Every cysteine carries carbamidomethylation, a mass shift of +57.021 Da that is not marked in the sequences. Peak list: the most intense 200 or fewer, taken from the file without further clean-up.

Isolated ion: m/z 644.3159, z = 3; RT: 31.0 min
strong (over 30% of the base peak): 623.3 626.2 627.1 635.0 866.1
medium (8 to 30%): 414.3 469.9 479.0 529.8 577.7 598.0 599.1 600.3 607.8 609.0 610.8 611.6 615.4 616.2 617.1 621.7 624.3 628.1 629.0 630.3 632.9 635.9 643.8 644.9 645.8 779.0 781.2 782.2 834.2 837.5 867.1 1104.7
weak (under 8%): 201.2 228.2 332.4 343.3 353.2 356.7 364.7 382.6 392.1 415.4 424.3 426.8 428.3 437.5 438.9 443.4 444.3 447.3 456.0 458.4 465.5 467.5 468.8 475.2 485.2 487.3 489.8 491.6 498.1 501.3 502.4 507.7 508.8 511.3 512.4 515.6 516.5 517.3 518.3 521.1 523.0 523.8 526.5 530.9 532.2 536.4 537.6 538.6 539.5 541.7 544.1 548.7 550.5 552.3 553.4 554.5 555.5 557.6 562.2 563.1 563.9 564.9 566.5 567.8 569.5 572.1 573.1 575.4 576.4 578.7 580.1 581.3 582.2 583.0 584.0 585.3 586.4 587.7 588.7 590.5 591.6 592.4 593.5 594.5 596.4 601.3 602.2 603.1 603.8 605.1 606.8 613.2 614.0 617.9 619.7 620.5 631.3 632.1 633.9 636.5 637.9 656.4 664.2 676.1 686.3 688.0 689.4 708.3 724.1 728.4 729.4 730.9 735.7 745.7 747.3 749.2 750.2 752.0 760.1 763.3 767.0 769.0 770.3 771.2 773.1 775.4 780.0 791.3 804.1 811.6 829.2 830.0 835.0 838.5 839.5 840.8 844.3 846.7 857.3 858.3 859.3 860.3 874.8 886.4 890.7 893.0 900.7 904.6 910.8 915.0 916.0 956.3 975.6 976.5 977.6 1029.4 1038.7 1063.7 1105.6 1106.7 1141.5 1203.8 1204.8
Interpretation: SLGLGERFDEVKDM[+15.9949]YR
Confidence: 0.99
Molecular formula: C83H131N23O28S; Error: +0.2 ppm; Explained intensity: 16%; Bonds covered: 9 of 15; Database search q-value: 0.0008; From protein: Pyruvate carboxylase (pycA, A0A0H3JRU9)
Interpreted peaks: b2 201.2; y6^2 414.3; b5 428.3; y3 485.2; y14^3 577.7; y4 600.3; y4 isotope 601.3; y15^3 615.4; y5 728.4; y5 isotope 729.4; y12^2 781.2; y13^2 837.5; y14^2 866.1; b10 1104.7; b10 isotope 1105.6

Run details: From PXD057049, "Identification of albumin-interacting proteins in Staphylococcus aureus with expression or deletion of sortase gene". Sample origin: Staphylococcus aureus. Recorded for this sample: genotype: srtA deletion; treatment: albumin bait; extract: albumin pull-down. For digestion, trypsin was used. Spectra were acquired by CID fragmentation; the instrument was LTQ Orbitrap Elite. Expect fragment mass errors of up to 0.5 m/z.